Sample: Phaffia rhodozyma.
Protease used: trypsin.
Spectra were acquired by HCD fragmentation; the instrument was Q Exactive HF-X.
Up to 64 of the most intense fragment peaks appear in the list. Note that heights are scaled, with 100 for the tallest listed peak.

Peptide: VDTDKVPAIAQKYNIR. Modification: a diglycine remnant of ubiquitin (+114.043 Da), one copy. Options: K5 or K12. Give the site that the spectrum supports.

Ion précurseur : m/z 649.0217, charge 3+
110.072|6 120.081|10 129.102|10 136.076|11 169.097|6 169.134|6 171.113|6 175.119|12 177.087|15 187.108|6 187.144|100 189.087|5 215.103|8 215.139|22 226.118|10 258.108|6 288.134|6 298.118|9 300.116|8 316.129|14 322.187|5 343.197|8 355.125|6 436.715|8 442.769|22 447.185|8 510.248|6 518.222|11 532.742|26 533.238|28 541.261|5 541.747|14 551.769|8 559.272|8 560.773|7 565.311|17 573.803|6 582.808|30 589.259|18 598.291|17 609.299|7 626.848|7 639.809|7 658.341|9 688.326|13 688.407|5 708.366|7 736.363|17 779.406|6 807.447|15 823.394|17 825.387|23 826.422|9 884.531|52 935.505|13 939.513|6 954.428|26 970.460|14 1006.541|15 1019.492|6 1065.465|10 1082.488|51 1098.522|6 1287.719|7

The location is K12: VDTDKVPAIAQK[+114.0429]YNIR. A modification at K12 accounts for y5 at 807.447, y6 at 935.505 and y7 at 1006.541, whereas one at K5 does not.

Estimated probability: 99%
What each peak is:
565.31 y4
807.45 y5
1006.54 y7
935.51 y6
175.12 y1
136.08 immonium Y
658.34 b6
826.42 b8
215.10 b2
559.27 b5
1287.72 y10
939.51 b9
187.11 a2
541.26 b5-H2O